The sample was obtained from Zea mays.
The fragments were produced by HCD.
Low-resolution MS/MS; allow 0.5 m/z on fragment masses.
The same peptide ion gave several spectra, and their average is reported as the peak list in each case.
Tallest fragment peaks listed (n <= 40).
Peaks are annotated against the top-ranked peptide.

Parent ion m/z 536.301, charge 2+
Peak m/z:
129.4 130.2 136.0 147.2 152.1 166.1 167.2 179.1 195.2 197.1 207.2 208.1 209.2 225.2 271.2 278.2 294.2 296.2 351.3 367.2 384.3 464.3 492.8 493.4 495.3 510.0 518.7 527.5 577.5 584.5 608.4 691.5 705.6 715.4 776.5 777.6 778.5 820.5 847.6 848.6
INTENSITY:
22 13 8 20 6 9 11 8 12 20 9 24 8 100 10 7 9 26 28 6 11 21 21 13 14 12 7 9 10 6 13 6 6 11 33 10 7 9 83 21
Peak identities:
- b2, 225.2
- y8, 847.6
- y7, 776.5
- y3, 351.3
- b3, 296.2
- y8 isotope, 848.6
- y9^2+, 492.8
- y4, 464.3
- a2, 197.1
- y1, 147.2
- b5, 495.3
- b6, 608.4
- y5, 577.5
- y7 isotope, 777.6
- y2, 294.2
- b2-H2O, 207.2
- precursor-H2O^2+, 527.5
- b8, 778.5
- b3-H2O, 278.2
- b4, 367.2
- y6, 705.6
Hits:
- SHAAQILGFK	99%
Molecular formula: C49H78N14O13
Calculated monoisotopic mass: 1070.5873 Da
Share of listed intensity explained: 70%
Bonds covered: 9 of 9